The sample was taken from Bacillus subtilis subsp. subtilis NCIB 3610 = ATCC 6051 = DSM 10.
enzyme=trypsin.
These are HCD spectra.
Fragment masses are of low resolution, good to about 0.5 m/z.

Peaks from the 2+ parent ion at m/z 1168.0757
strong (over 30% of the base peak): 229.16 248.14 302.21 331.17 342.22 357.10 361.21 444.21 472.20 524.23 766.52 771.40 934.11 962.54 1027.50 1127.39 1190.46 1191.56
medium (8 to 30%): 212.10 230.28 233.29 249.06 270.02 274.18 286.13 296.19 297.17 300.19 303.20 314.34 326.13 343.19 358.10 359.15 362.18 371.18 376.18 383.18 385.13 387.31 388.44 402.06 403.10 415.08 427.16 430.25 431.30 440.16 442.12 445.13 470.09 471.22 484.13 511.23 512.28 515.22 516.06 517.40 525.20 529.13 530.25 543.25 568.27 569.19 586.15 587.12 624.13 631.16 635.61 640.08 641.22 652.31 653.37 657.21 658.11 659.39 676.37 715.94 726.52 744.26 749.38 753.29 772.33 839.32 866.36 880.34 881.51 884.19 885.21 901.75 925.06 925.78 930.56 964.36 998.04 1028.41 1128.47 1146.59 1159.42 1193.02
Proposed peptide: LDIAGPGFINFYM[+15.9949]NNQYLTK
Reliability: almost certain, 99%
Next best: none
PTMs: oxidation on M13 | Elemental formula: C108H159N25O31S | Cleavages seen: 11 of 19 | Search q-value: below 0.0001 | Residues whose order the peaks leave open: L1-D2, A4-F8, I9-F11, T19-K20
Fragment annotation:
mz,ion
248.14,y2
361.21,y3
524.23,y4
652.31,y5
766.52,y6
880.34,y7
1027.50,y8
1190.46,y9
229.16,b2
342.22,b3
771.40,b8
749.38,y6-NH3
753.29,b8-H2O
525.20,y4 13C
653.37,y5 13C
772.33,b8 13C
1028.41,y8 13C